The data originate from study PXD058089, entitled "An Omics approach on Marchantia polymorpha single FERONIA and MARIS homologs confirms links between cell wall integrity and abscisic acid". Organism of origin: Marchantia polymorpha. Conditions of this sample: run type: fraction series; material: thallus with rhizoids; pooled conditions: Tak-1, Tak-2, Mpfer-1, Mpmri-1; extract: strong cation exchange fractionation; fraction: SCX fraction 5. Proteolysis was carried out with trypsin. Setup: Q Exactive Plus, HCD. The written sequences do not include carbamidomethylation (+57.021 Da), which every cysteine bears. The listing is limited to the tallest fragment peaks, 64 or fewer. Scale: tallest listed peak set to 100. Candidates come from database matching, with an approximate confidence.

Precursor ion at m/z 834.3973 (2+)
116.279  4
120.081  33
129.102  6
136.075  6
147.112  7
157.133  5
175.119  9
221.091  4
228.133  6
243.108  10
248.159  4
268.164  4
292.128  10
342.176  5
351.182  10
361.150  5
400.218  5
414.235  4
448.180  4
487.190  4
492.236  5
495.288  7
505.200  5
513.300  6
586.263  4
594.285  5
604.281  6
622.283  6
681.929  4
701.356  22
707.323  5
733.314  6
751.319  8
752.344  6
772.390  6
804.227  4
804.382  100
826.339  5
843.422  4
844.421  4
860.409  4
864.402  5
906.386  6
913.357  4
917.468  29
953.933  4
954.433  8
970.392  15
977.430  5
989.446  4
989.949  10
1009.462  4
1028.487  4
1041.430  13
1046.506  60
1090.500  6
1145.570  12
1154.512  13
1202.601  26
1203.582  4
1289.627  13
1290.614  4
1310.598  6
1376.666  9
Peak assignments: y1 (175.119), y4 (492.236), y6 (707.323), y7 (804.382), y8 (917.468), y9 (1046.506), y10 (1145.570), y11 (1202.601), y12 (1289.627), y13 (1376.666), b3 (292.128), b7 (622.283), b8 (751.319), b9 (864.402), y9-H2O (1028.487), b4-H2O (361.150), b5-H2O (448.180), b6-H2O (505.200), b7-H2O (604.281), b8-H2O (733.314), a7 (594.285), immonium F (120.081)
Putative peptide: SGFSSGVELPSQTSER
How sure: high, 99%
Chemical formula: C69H110N20O28; Mass error: +0.1 ppm; Intensity explained: 58%; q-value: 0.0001; Precursor neutral mass: 1666.780 Da; Residues the ladder does not order: S1-F3, S11-Q12, T13-E15